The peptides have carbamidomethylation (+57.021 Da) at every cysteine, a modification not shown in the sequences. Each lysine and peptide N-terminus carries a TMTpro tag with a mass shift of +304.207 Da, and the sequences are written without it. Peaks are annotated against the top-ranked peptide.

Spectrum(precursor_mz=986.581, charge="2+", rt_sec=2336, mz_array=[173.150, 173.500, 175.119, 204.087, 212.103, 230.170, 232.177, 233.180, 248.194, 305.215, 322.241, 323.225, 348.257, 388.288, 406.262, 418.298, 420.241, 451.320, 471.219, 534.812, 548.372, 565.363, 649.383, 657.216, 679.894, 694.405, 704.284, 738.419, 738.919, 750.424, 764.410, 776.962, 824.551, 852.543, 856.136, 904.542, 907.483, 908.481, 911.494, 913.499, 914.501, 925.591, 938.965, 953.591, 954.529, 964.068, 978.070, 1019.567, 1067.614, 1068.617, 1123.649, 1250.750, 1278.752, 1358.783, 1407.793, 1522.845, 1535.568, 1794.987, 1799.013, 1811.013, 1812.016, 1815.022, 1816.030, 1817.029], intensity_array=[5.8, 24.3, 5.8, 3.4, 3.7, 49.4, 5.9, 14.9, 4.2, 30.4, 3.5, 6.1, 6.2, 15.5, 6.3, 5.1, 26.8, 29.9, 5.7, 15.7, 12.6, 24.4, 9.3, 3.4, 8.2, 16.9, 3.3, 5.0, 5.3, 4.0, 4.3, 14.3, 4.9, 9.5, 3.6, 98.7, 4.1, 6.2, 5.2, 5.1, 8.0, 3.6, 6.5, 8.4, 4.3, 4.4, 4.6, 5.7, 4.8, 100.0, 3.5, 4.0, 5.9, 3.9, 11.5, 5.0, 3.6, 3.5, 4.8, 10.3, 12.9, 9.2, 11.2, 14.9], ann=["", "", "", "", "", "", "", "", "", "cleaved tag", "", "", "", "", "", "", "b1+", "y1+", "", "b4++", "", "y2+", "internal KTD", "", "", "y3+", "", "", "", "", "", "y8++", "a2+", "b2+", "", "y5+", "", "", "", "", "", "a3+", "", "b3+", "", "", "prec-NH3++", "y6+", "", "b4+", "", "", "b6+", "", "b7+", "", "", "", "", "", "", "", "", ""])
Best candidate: DKTDPLENK - 99%
Formula: C68[13C]21H149N15[15N]6O27
Calculated monoisotopic mass: 1971.1458 Da
Bonds covered: 7 of 8
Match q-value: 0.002
Protein match: Calcium/calmodulin-dependent protein kinase type IV (Camk4, P13234)
Residues: 363-371
Neutral mass: 1971.147 Da
Stretches of unproven order: P5-L6

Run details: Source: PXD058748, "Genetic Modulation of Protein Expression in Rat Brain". In terms of species, the sample is from Rattus norvegicus. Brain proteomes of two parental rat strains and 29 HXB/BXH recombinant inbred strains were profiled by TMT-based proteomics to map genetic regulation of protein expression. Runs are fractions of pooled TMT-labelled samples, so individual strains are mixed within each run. The sample: material: whole brain. Digested with trypsin. Precursors were fragmented using HCD; instrument: Orbitrap Fusion.